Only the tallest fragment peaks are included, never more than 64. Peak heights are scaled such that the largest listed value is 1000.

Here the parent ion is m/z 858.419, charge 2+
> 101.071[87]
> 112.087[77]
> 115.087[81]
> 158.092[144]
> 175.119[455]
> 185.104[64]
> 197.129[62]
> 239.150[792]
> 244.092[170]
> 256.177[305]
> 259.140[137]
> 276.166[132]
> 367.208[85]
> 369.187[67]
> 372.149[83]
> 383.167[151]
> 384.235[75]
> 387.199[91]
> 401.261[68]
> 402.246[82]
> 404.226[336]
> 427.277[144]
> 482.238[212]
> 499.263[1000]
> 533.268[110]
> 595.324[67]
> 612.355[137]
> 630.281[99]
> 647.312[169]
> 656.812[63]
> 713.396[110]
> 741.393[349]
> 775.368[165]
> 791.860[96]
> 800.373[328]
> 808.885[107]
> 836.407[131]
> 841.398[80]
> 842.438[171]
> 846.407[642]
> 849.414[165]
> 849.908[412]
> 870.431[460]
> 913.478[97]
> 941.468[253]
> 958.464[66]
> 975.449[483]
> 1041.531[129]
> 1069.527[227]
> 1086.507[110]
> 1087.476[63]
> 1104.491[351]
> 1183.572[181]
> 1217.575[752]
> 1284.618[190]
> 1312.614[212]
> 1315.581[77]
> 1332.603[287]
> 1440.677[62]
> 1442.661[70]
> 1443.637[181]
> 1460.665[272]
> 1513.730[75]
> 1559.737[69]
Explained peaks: 499.263 is b4 | 239.150 is b2-NH3 | 1217.575 is y10 | 846.407 is y7 | 975.449 is y8 | 870.431 is b7 | 175.119 is y1 | 849.908 is prec-NH3++ | 1104.491 is y9 | 741.393 is b6 | 404.226 is y3 | 800.373 is y13-NH3++ | 256.177 is b2 | 1332.603 is y11 | 1460.665 is y12 | 941.468 is b8 | 1069.527 is b9 | 482.238 is b4-NH3 | 1312.614 is b11 | 1284.618 is a11 | 1183.572 is b10 | 1443.637 is y12-NH3 | 842.438 is a7 | 244.092 is internal-QD | 647.312 is y5 | 775.368 is y6 | 849.414 is prec-H2O++ | 158.092 is y1-NH3 | 259.140 is y2-NH3 | 276.166 is y2 | 1041.531 is a9 | 533.268 is y4 | 713.396 is a6 | 808.885 is y13++ | 630.281 is y5-NH3 | 913.478 is a8 | 387.199 is y3-NH3 | 101.071 is imm(Q) | 367.208 is b3-NH3 | 372.149 is internal-QNE | 1315.581 is y11-NH3 | 112.087 is imm(R-NH3) | 384.235 is b3 | 1442.661 is y12-H2O | 595.324 is b5-NH3 | 656.812 is b11++ | 1440.677 is b12
Possible identities:
- VRQDLEEAQNEQTR (confidence 99%)
Formula: C68H114N24O28
Bond coverage: 13 of 13
Measured neutral mass: 1714.823 Da
Residues the ladder does not order: none

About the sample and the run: Experimental condition: run type: standard. The fragmentation method was HCD. The sample consists of synthetic peptides.